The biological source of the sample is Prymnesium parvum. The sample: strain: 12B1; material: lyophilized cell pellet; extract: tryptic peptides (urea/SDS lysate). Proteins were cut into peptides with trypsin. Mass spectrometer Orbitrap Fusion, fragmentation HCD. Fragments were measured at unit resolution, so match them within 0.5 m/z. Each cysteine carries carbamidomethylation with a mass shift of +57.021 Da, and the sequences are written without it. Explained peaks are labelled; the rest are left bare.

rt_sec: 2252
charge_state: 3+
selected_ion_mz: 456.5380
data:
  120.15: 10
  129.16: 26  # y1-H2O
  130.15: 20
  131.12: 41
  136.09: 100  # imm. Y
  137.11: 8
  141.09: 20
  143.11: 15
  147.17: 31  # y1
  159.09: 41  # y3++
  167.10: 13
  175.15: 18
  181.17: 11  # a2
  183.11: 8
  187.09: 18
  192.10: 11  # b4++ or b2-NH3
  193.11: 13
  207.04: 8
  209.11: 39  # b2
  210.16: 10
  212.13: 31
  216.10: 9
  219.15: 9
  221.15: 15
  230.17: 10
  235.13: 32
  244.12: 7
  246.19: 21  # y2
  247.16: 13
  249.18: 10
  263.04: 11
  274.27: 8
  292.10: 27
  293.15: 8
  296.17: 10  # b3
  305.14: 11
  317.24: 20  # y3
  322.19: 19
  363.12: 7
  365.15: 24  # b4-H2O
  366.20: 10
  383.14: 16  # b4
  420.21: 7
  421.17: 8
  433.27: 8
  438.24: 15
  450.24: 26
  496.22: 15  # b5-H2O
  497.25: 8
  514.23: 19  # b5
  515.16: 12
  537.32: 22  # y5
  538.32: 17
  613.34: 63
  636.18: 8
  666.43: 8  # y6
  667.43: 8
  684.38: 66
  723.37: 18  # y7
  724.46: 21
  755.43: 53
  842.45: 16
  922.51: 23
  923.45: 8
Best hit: AHSSMMGEGYAVK
Est. probability: 99%
Modified residues: none | Chemical formula: C57H90N16O19S2 | Backbone bonds with an ion: 10 of 12 | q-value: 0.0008 | From protein: Phosphoglycerate kinase (AB1Y20_015805, A0AB34K1V0) | Position in protein: 174-186 | Protein's organism: Prymnesium parvum